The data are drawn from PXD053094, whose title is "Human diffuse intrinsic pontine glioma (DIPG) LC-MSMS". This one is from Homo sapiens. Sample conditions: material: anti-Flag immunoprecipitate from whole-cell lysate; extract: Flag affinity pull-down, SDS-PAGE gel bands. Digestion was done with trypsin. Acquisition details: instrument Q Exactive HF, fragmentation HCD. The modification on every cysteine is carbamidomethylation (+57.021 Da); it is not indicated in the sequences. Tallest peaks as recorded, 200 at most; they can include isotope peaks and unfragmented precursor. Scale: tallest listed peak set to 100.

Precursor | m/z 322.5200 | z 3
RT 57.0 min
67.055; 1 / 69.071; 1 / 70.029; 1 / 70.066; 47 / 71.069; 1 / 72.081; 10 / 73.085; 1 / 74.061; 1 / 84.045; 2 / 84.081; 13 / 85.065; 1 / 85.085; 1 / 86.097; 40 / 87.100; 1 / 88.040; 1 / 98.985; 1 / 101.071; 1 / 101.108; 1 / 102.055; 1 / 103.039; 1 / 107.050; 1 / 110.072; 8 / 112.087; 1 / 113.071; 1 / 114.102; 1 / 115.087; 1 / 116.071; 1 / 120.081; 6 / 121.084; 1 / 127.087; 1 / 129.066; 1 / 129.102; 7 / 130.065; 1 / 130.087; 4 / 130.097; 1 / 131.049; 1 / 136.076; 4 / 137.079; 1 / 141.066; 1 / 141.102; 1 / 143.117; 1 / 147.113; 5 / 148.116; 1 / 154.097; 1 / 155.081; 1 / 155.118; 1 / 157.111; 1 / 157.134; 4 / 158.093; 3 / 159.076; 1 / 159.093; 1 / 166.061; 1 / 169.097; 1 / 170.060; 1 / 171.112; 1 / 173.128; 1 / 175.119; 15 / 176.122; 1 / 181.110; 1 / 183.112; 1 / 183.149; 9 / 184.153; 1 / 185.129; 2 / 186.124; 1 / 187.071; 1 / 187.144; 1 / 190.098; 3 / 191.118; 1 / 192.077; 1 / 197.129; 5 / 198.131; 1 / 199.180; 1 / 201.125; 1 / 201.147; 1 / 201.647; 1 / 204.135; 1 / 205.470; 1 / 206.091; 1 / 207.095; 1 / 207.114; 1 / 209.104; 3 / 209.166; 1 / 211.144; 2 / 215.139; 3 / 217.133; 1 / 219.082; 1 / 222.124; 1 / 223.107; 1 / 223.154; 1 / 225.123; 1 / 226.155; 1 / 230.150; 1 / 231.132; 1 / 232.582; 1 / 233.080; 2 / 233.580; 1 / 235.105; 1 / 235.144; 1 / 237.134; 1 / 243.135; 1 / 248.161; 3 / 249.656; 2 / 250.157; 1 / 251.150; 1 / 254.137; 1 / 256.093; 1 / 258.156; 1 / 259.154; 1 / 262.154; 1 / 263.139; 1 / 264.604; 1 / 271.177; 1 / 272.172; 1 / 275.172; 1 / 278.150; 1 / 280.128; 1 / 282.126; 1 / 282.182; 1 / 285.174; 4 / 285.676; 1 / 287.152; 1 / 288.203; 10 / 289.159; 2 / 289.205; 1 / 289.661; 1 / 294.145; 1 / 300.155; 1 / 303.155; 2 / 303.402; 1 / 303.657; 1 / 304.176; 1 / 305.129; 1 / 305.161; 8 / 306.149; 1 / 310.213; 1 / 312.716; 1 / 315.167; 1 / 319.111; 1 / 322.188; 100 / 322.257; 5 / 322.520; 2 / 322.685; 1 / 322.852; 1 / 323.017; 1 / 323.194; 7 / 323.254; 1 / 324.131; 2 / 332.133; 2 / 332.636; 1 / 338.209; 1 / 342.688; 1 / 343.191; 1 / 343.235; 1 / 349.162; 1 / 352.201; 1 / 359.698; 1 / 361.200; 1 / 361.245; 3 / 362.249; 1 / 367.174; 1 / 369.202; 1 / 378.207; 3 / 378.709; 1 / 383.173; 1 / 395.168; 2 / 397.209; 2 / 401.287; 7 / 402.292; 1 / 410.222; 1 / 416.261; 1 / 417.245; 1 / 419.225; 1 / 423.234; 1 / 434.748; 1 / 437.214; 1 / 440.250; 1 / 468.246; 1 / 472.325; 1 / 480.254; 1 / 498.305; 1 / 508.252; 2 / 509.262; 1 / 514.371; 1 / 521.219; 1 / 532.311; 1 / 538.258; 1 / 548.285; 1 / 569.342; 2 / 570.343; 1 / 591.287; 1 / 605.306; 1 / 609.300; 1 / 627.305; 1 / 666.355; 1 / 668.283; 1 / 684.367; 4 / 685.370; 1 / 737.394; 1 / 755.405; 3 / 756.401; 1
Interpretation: IPEGATHIK (85%)
Mods: none | Chemical formula: C43H72N12O13 | Calculated monoisotopic mass: 964.5342 Da | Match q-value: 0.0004 | Protein match: A disintegrin and metalloproteinase with thrombospondin motifs 5 (ADAMTS5, Q9UNA0) | Species: Homo sapiens | Observed mass: 964.538 Da | Residues whose order the peaks leave open: I1-P2, E3-G4, T6-I8
Interpreted peaks: 70.07: P immonium, 71.07: P immonium iso1, 74.06: y1^2+, 84.05: E-H2O immonium, 84.08: K-NH3 immonium, 85.09: K-NH3 immonium iso1, 86.10: L/I immonium, 87.10: L/I immonium iso1, 101.07: internal GA-CO, 101.11: K immonium, 102.06: E immonium, 110.07: H immonium, 129.07: internal GA, 129.10: y1-H2O, 130.09: y1-NH3, 147.11: y1, 148.12: y1 iso1, 159.08: internal EG-CO, 183.15: a2, 184.15: a2 iso1, 187.07: internal EG, 211.14: b2, 223.15: internal HI-CO, 249.66: y4^2+, 250.16: y4^2+ iso1, 251.15: internal HI, 285.17: y5^2+, 285.68: y5^2+ iso1, 322.52: precursor^3+, 322.85: precursor^3+ iso1, 352.20: internal THI, 367.17: internal GATH, 369.20: y7-H2O^2+, 378.21: y7^2+, 378.71: y7^2+ iso1, 397.21: b4, 410.22: b8^2+, 423.23: internal ATHI, 440.25: a5, 468.25: b5, 498.31: y4, 569.34: y5, 570.34: y5 iso1, 737.39: y7-H2O, 755.41: y7, 756.40: y7 iso1